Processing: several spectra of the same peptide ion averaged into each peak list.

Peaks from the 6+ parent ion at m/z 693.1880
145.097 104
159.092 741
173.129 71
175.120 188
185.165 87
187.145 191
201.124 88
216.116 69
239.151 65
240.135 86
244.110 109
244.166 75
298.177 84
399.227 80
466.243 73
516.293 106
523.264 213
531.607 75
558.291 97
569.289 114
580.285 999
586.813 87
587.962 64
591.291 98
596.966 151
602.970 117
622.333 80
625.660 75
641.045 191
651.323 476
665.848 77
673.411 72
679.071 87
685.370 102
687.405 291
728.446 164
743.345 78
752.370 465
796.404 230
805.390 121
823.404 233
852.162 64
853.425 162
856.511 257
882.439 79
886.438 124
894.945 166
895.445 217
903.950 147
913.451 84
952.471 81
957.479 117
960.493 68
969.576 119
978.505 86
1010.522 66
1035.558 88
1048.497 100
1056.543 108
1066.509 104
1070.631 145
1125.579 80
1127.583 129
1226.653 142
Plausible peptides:
#1 KQVSDGVAHIHASFNNTIVTITDRQGNALGWATAGGSGFR - probable
Modifications: none; Molecular formula: C180H281N57O57; Protein match: Small ribosomal subunit protein uS11 (rpsK, P0A7R9); Protein positions: 14-53; Stretches of unproven order: K1-D5, G6-I10, F14-N15, V19-L29, G30-W31, S37-F39
Peak annotations:
145.097 104 unassigned
159.092 741 immonium W
173.129 71 VT-CO internal
175.120 188 y1
185.165 87 unassigned
187.145 191 unassigned
201.124 88 VT internal
216.116 69 GW-CO internal
239.151 65 b2-H2O
240.135 86 b2-NH3
244.110 109 GW internal
244.166 75 unassigned
298.177 84 unassigned
399.227 80 unassigned
466.243 73 y4
516.293 106 unassigned
523.264 213 y5
531.607 75 unassigned
558.291 97 b5
569.289 114 b16^3
580.285 999 y6
586.813 87 b11^2
587.962 64 unassigned
591.291 98 unassigned
596.966 151 unassigned
602.970 117 b17^3
622.333 80 b12^2
625.660 75 unassigned
641.045 191 unassigned
651.323 476 y7
665.848 77 b13^2
673.411 72 unassigned
679.071 87 unassigned
685.370 102 unassigned
687.405 291 unassigned
728.446 164 unassigned
743.345 78 unassigned
752.370 465 y8
796.404 230 b15^2
805.390 121 y9-H2O
823.404 233 y9
852.162 64 unassigned
853.425 162 b16^2
856.511 257 unassigned
882.439 79 unassigned
886.438 124 unassigned
894.945 166 b17-H2O^2
895.445 217 b17-NH3^2
903.950 147 b17^2
913.451 84 unassigned
952.471 81 y19-H2O^2
957.479 117 unassigned
960.493 68 b18^2
969.576 119 unassigned
978.505 86 unassigned
1010.522 66 unassigned
1035.558 88 b10
1048.497 100 y11-H2O
1056.543 108 unassigned
1066.509 104 y11
1070.631 145 unassigned
1125.579 80 unassigned
1127.583 129 unassigned
1226.653 142 unassigned

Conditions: The material is from Escherichia coli. The fragments were produced by HCD.